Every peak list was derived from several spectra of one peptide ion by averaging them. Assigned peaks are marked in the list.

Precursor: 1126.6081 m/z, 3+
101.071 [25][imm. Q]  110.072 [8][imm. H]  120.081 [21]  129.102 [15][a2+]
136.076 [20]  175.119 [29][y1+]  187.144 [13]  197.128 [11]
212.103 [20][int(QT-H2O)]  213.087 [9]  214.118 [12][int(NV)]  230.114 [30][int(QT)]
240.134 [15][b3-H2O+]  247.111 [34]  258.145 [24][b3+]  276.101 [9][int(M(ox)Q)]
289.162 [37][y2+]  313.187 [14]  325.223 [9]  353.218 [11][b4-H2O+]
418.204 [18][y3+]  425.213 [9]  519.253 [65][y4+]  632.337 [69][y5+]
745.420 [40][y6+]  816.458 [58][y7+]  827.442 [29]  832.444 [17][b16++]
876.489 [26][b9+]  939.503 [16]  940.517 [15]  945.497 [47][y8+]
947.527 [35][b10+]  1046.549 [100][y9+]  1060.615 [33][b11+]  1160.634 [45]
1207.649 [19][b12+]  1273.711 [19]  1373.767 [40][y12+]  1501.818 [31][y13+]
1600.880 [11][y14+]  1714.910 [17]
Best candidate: VGTLPSHLAALM(ox)QTNINVQTLLTEAILTENR
Conf.: firm
Molecular formula: C146H249N41O48S | Theoretical neutral mass: 3376.8024 Da | Explained intensity: 75% | Bonds covered: 18 of 30 | Protein: Alpha-galactosidase (melA, P06720) | Residues whose order the peaks leave open: V1-T3, L4-A9, Q13-I16, T20-L22

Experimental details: Sample organism: Escherichia coli. The method of fragmentation was HCD.